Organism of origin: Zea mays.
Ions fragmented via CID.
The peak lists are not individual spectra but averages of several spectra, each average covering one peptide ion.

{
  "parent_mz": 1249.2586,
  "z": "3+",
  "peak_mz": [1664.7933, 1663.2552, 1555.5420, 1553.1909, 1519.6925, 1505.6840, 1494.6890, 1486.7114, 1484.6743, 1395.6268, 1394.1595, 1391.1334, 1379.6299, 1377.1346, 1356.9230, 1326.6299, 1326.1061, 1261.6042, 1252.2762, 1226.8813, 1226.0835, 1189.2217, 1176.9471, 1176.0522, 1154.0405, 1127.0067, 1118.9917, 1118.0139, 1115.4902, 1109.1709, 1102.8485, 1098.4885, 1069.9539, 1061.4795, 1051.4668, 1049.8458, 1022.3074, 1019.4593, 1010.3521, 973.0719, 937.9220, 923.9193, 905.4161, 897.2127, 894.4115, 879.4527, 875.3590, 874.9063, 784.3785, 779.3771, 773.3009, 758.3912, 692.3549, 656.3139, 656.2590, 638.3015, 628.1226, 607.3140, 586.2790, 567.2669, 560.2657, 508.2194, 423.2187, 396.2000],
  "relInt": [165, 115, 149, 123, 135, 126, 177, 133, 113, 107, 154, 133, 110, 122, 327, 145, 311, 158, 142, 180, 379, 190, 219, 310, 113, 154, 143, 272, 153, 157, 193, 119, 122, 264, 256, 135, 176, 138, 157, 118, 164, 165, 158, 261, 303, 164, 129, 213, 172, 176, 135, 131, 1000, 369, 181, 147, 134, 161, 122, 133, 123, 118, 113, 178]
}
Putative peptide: ASSVAQVVTTFHEEGAMEYTIVVAEMADSPATLQY
Reliability: probable, 90%
Chemical formula: C164H253N39O57S2 | Monoisotopic mass: 3744.7539 Da | Share of listed intensity explained: 29% | Cleavages seen: 11 of 34 | Species: Zea mays
Fragment assignments: y3 = 423.22 | y6 = 692.35 | y7 = 779.38 | y8 = 894.41 | b18++ = 937.92 | b19++ = 1019.46 | b20-NH3++ = 1061.48 | b20++ = 1069.95 | b21-NH3++ = 1118.01 | b22++ = 1176.05 | b26++ = 1391.13 | y13 = 1395.63 | b14 = 1486.71 | y14 = 1494.69